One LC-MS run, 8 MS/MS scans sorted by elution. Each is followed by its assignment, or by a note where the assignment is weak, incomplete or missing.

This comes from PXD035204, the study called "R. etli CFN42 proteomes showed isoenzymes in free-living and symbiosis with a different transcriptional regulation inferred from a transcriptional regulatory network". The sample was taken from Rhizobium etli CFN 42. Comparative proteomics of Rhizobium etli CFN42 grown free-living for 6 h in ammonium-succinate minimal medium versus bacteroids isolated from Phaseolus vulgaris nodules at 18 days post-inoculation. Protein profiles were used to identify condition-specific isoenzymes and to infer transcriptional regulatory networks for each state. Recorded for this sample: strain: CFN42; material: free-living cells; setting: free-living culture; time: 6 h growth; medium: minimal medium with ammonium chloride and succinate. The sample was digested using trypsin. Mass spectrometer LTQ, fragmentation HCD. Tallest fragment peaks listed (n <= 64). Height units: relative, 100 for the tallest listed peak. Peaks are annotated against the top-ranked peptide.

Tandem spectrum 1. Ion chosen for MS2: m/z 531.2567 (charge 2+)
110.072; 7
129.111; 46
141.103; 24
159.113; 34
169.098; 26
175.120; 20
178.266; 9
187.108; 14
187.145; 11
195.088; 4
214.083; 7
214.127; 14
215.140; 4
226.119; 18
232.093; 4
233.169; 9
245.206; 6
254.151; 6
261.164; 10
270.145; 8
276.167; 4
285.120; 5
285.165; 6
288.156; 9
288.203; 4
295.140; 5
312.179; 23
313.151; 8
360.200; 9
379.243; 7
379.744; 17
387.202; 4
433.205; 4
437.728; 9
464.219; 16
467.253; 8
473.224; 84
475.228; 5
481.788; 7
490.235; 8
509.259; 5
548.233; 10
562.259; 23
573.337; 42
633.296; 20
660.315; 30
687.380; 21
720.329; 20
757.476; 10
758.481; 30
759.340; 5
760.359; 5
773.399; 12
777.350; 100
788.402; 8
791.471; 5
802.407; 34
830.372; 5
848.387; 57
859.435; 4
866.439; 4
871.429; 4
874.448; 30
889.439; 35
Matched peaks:
- 175.120: y1+
- 760.359: y7+
- 859.435: y8+
Interpretation: MAVEQAGAER
Confidence in the match: tentative

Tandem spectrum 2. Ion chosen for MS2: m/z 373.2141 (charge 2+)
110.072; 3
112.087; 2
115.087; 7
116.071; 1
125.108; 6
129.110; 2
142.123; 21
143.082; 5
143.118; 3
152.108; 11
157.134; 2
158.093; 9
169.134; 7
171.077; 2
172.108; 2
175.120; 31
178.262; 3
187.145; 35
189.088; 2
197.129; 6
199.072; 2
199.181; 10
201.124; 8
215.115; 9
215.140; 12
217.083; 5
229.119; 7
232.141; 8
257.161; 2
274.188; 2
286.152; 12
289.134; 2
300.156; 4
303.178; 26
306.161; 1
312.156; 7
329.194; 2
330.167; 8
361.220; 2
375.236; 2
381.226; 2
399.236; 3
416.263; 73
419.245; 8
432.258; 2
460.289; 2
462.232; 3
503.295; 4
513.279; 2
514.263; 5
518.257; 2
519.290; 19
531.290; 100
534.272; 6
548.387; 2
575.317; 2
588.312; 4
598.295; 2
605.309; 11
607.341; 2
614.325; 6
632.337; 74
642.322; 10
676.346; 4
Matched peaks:
- 112.087: imm. R-NH3
- 158.093: y1-NH3+
- 175.120: y1+
- 187.145: a2+
- 189.088: TD-CO internal
- 197.129: b2-H2O+
- 199.072: TD-H2O internal
- 201.124: DL-CO internal
- 215.115: y2-NH3+
- 215.140: b2+
- 217.083: TD internal
- 229.119: DL internal
- 232.141: y2+
- 286.152: y3-NH3+
- 300.156: DLA internal
- 303.178: y3+
- 312.156: b3-H2O+
- 330.167: b3+
- 399.236: y4-NH3+
- 416.263: y4+
- 513.279: y5-H2O+
- 514.263: y5-NH3+
- 531.290: y5+
- 614.325: y6-H2O+
- 632.337: y6+
Interpretation: LTDLAGR
Confidence in the match: fairly confident

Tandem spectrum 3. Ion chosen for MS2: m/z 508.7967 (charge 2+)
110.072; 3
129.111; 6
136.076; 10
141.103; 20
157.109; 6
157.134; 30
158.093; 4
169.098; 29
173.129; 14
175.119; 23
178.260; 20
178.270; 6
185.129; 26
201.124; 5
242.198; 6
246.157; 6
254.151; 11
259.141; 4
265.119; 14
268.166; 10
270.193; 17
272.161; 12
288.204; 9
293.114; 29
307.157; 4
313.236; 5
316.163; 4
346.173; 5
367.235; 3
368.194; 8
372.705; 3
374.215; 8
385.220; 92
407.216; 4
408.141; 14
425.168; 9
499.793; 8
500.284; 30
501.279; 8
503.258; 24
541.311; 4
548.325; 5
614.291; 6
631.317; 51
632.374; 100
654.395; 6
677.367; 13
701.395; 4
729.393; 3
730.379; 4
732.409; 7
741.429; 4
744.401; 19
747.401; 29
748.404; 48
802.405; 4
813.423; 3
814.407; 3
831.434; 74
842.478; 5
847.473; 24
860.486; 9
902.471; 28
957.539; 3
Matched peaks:
- 157.109: y1-H2O+
- 158.093: y1-NH3+
- 175.119: y1+
- 242.198: a2+
- 270.193: b2+
- 499.793: precursor-H2O++
- 500.284: b4+
- 729.393: y6-H2O+
- 730.379: y6-NH3+
- 747.401: y6+
- 842.478: b7+
- 860.486: y7+
Interpretation: RLETLTQR
Confidence in the match: tentative

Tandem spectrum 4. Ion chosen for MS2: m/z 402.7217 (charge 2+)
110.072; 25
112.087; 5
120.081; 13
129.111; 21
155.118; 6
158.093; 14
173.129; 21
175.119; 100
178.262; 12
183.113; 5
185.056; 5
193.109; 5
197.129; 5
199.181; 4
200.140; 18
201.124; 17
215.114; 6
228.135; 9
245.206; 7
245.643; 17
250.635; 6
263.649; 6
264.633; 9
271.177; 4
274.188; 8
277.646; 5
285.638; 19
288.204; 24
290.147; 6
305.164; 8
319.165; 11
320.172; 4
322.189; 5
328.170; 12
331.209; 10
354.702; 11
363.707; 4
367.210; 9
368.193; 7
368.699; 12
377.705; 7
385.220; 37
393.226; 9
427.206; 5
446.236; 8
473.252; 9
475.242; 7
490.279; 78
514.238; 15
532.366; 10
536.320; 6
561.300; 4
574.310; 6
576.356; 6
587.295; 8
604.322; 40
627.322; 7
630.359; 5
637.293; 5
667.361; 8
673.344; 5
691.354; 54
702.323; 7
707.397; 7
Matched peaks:
- 112.087: imm. R-NH3
- 120.081: imm. F
- 158.093: y1-NH3+
- 173.129: a2+
- 175.119: y1+
- 183.113: b2-H2O+
- 201.124: b2+
- 245.643: y4++
- 305.164: y2-NH3+
- 322.189: y2+
- 393.226: y3+
- 473.252: y4-NH3+
- 490.279: y4+
- 587.295: y5-NH3+
- 604.322: y5+
- 673.344: y6-H2O+
- 691.354: y6+
Interpretation: LSNPAFR
Confidence in the match: confident

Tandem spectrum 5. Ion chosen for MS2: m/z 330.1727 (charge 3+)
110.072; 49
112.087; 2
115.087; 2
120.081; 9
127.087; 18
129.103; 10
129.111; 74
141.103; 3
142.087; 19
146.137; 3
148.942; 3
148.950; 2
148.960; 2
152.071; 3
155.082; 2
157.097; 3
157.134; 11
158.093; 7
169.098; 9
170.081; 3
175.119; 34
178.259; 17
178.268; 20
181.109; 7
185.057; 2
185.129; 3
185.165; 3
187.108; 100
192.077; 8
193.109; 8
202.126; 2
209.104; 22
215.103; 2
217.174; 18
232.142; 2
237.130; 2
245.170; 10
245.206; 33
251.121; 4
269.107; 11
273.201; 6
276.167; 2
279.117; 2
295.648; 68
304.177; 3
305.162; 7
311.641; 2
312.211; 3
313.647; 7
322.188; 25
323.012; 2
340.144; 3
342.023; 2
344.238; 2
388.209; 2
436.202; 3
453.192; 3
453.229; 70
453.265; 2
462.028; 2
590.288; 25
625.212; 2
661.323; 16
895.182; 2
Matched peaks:
- 110.072: imm. H
- 112.087: imm. R-NH3
- 120.081: imm. F
- 157.134: LA-CO internal
- 158.093: y1-NH3+
- 175.119: y1+
- 181.109: AH-CO internal
- 185.129: LA internal
- 187.108: a2+
- 209.104: AH internal
- 215.103: b2+
- 251.121: MF-CO internal
- 269.107: HM internal
- 279.117: MF internal
- 295.648: y4++
- 304.177: y2-H2O+
- 305.162: y2-NH3+
- 322.188: y2+
- 340.144: AHM internal
- 436.202: y3-NH3+
- 453.229: y3+
- 590.288: y4+
- 661.323: y5+
Interpretation: DVLAHMFR
Confidence in the match: confident

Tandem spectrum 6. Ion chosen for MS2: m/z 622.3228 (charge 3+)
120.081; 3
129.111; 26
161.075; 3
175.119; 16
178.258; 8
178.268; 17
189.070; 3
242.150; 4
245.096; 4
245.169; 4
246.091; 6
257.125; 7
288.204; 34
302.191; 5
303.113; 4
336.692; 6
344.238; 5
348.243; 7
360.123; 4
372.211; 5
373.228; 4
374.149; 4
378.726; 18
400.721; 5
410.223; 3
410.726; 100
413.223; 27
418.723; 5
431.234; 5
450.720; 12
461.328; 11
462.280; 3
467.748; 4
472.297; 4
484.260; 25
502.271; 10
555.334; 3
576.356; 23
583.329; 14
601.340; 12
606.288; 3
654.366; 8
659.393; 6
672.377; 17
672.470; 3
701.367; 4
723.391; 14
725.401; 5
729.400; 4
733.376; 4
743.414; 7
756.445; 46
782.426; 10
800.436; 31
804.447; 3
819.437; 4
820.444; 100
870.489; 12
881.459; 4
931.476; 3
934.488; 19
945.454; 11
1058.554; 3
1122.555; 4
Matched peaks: nothing assigned
Interpretation: no peptide assigned

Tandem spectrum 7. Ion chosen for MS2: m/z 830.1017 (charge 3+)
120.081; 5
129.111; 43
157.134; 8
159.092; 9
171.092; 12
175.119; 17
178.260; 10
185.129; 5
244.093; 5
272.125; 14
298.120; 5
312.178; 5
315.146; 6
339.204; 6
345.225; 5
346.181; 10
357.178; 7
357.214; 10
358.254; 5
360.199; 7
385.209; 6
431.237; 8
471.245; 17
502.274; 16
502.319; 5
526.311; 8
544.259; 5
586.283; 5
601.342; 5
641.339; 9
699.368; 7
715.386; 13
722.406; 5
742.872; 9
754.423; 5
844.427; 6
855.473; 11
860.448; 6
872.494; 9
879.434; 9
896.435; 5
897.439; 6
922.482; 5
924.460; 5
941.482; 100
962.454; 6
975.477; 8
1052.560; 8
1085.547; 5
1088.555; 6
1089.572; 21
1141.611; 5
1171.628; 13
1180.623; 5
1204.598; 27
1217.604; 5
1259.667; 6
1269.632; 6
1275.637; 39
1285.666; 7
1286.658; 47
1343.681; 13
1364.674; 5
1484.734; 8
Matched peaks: nothing assigned
Interpretation: unknown

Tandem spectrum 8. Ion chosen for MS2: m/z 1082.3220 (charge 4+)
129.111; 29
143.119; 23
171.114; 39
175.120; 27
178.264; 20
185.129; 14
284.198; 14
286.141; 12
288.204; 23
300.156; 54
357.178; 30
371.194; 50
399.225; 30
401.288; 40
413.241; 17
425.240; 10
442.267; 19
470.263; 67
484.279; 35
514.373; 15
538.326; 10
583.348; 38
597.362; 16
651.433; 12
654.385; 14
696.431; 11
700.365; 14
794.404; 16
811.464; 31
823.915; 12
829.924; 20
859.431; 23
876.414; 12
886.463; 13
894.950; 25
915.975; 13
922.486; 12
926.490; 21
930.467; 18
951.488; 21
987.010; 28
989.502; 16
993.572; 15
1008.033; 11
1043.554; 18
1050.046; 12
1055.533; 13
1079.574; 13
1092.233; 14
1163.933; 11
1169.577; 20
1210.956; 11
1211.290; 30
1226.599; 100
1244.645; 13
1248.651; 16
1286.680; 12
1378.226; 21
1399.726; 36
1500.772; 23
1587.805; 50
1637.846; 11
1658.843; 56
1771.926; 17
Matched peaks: nothing assigned
Interpretation: no reliable match